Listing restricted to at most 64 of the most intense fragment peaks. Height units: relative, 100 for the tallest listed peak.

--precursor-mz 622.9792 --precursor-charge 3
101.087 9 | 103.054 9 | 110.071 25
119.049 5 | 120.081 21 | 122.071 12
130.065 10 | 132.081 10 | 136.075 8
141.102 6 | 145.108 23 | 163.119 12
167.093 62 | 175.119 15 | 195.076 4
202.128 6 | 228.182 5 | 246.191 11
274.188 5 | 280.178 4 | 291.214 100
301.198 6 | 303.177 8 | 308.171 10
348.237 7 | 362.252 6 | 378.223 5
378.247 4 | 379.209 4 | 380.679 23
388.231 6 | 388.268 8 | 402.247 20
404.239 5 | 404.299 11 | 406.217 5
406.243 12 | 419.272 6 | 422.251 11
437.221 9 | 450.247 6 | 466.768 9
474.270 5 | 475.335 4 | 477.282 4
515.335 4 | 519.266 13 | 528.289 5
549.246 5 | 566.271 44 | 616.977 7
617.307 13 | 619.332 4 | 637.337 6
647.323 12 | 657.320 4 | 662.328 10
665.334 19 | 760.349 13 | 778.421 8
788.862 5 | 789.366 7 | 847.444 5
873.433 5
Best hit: [iTRAQ4plex]-GTFSQLSELH[Carbamidomethyl]C[Carbamidomethyl]DK[iTRAQ4plex] (0.90)
Mods: an iTRAQ 4-plex tag on the N-terminus, carbamidomethylation on H10, carbamidomethylation on C11 and an iTRAQ 4-plex tag on K13
Formula: C74[13C]6H127N21[15N]2O26S
Calculated mass: 1865.9185 Da
Bonds covered: 10 of 12
Species: Homo sapiens
Precursor neutral mass: 1865.916 Da
Stretches of unproven order: S4-Q5, S7-E8
Interpreted peaks: y(1) = 291.214, y(3) = 566.271, Imm-H = 110.071, intact tag = 145.108, y(4)++ = 380.679, Imm-F = 120.081, b(5) = 665.334, y(4) = 760.349, b(4)-H2O = 519.266, parent-NH3+++ = 617.307, b(5)-H2O = 647.323, y(2) = 406.243, a(3) = 422.251, int(LH[Carbamidomethyl]) = 308.171, y(5)++ = 437.221, b(6) = 778.421, b(2) = 303.177, parent-H2O+++ = 616.977, b(12)++ M+1 = 789.366, b(3) = 450.247, b(1) = 202.128, y(2)-H2O = 388.231, a(5) = 637.337, b(7)-H2O = 847.444, y(3)-NH3 = 549.246, y(1)-NH3 = 274.188, b(12)++ = 788.862, y(5) = 873.433, int(LH[Carbamidomethyl]-CO) = 280.178, y(9)-NH3++ = 657.320

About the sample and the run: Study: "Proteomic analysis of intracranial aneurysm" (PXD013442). Biological source: Homo sapiens. The sample: material: brain vessel tissue; groups in itraq mix: control and three intracranial aneurysm subgroups (pooled). The protease used was trypsin. MS2 spectra: HCD, acquired on LTQ Orbitrap.